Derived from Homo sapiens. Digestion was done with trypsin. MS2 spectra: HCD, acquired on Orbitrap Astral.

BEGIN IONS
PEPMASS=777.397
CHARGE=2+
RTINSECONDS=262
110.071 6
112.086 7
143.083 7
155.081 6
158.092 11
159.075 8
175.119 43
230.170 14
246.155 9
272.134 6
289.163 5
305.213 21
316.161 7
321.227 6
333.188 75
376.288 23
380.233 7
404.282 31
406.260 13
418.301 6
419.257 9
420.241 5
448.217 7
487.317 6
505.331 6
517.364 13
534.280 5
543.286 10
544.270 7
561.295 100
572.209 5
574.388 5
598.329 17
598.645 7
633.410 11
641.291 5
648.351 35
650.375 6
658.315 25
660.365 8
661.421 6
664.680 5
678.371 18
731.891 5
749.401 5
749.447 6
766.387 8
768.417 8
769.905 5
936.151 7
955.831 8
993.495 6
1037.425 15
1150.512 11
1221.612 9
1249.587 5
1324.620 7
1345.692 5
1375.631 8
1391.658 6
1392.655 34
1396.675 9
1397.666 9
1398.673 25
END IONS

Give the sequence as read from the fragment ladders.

For precursor m/z 777.397 and charge 2+: neutral mass 1552.779 Da.

y series (read from the C-terminus; start 19.018, water plus a proton):
y1 175.119: +156.101 = R
y2 246.155: +71.036 = A
y3 333.188: +87.033 = S
y4 448.217: +115.029 = D
y5 561.295: +113.078 = L/I
y 1037.425: +476.130 = residues not identified by this step
y 1150.512: +113.087 = L/I
Taking the last y ion from MH+ leaves 403.27 = V with the terminal +304.21

From a start of one proton (1.007), the b ions read from the N-terminal end:
b1 404.282: +403.275 = V with the terminal +304.21
b2 517.364: +113.082 = L/I
b3 574.388: +57.024 = G
b4 661.421: +87.033 = S
b 993.495: +332.074 = residues not identified by this step
b 1221.612: +228.117 = a gap (could be D + L/I, or E + V, in either order)
Step from the final b ion to the whole peptide (MH+ - H2O): 314.16 = residues not identified by this step

What the steps support is [TMTpro]-VLGS[332.074]LDSAR; they leave the rest open. I and L are not distinguished.

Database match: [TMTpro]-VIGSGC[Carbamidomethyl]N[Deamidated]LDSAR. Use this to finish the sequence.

GC[Carbamidomethyl]N[Deamidated] accounts for the 332.074 gap (calc. 332.079).
Peptide mass: 1552.784 Da (calculated).

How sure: 0.99
Peak identities:
  112.09 R-NH3 immonium
  158.09 y1-NH3
  159.08 internal SA
  175.12 y1
  246.16 y2
  305.21 cleaved tag
  316.16 y3-NH3
  333.19 y3
  376.29 a1
  404.28 b1
  448.22 y4
  517.36 b2
  543.29 y5-H2O
  544.27 y5-NH3
  561.30 y5
  574.39 b3
  658.32 y6-H2O
  661.42 b4
  993.50 b7
  1037.43 y10
  1150.51 y11
  1221.61 b9